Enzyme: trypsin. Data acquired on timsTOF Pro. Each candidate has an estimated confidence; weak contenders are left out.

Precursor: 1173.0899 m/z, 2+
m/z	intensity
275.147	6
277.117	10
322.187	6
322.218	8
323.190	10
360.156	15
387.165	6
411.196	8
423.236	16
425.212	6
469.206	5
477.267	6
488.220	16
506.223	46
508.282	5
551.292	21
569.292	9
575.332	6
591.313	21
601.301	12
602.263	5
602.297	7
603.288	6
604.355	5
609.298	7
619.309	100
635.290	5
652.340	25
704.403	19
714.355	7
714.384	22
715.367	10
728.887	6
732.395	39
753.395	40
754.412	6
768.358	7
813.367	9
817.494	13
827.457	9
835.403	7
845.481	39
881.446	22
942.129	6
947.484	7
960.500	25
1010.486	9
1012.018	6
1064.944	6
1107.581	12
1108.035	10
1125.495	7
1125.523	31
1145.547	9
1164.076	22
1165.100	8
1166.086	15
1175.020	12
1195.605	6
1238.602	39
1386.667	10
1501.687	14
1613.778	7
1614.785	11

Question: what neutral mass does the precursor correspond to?
2344.165 Da, where the mass equals 2 times (m/z − 1.00728).

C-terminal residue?
R, arginine.

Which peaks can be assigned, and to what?
277.12	b2
322.19	y2
360.16	b3-18
423.24	y3
488.22	b4-18
506.22	b4
551.29	y4
591.31	a5
601.30	b5-18
619.31	b5
652.34	y5
714.38	b6-18
715.37	b6-17
732.40	b6
753.40	y6
827.46	b7-18
845.48	b7
881.45	y7
960.50	b8
1010.49	y8
1107.58	b9
1125.52	y9
1164.08	precursor-18^2
1238.60	y10
1613.78	y13
1614.79	y13+i

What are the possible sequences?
{"EFTQILLDFIDEQTTQTFR": "near certain, 99%"}

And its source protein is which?
EF-hand domain-containing protein (XAT740_LOCUS22446, A0A814UTD3, Adineta ricciae), residues 155 to 173.